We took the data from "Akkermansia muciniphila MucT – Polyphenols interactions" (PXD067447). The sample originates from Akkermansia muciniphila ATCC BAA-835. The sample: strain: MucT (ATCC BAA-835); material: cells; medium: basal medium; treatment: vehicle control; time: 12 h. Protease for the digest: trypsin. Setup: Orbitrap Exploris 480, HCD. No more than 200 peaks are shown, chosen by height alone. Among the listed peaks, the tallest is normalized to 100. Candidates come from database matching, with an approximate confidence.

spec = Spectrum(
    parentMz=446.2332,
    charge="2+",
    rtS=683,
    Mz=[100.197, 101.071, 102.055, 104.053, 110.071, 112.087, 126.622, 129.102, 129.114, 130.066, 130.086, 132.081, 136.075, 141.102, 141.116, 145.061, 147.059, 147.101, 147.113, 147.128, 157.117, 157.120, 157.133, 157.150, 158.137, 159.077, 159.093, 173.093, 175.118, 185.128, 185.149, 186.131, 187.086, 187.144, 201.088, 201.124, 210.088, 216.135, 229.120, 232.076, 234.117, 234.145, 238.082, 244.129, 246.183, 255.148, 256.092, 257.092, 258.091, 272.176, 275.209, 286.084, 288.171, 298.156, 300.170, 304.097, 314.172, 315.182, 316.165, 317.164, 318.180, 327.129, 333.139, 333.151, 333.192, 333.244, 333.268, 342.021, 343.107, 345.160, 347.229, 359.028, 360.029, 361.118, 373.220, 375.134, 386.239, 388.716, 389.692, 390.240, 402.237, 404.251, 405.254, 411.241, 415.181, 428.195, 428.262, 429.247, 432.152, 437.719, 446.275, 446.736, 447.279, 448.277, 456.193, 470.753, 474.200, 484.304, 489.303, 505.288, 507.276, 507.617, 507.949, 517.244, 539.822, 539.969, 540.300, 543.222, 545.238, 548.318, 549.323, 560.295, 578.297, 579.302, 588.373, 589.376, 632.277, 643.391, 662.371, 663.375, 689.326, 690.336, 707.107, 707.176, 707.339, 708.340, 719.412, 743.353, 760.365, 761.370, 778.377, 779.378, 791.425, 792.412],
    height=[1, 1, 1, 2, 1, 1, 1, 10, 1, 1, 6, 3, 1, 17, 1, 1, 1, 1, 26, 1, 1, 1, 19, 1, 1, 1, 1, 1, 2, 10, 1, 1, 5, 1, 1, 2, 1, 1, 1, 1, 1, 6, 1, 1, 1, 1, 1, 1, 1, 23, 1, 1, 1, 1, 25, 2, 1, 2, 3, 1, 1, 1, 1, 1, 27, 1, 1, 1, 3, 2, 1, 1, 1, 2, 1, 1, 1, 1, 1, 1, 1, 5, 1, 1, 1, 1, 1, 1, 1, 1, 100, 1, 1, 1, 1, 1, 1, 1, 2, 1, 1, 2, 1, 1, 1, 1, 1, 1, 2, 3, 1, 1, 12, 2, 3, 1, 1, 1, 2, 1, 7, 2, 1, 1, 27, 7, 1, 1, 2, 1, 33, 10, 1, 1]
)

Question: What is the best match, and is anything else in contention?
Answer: LAEC(pam)GLSK
Conf.: high, 90%

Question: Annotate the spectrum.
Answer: 147.113 [y1], 234.145 [y2], 347.229 [y3], 404.251 [y4], 578.297 [y5], 707.339 [y6], 778.377 [y7], 389.692 [y7^2], 185.128 [b2], 314.172 [b3], 545.238 [b5], 129.102 [y1-H2O], 130.086 [y1-NH3], 216.135 [y2-H2O], 386.239 [y4-H2O], 689.326 [y6-H2O], 760.365 [y7-H2O], 157.133 [a2], 517.244 [a5], 437.719 [prec-NH3^2], 173.093 [int(AE-CO)], 201.088 [int(AE)], 201.124 [int(LS)], 232.076 [int(C(pam)G)], 286.084 [int(EC(pam)-H2O)], 304.097 [int(EC(pam))], 343.107 [int(EC(pam)G-H2O)], 345.160 [int(C(pam)GL)], 361.118 [int(EC(pam)G)], 375.134 [int(AEC(pam))], 432.152 [int(AEC(pam)G)], 474.200 [int(EC(pam)GL)], 102.055 [imm(E)], 158.137 [a2+i], 186.131 [b2+i], 405.254 [y4+i], 579.302 [y5+i], 690.336 [y6-H2O+i], 708.340 [y6+i], 761.370 [y7-H2O+i], 779.378 [y7+i]

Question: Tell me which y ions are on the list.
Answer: y1, y2, y3, y4, y5, y6 and y7.

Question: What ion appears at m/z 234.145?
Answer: The ion at m/z 234.145 is y2, corresponding to the last 2 residues (SK), charge 1+.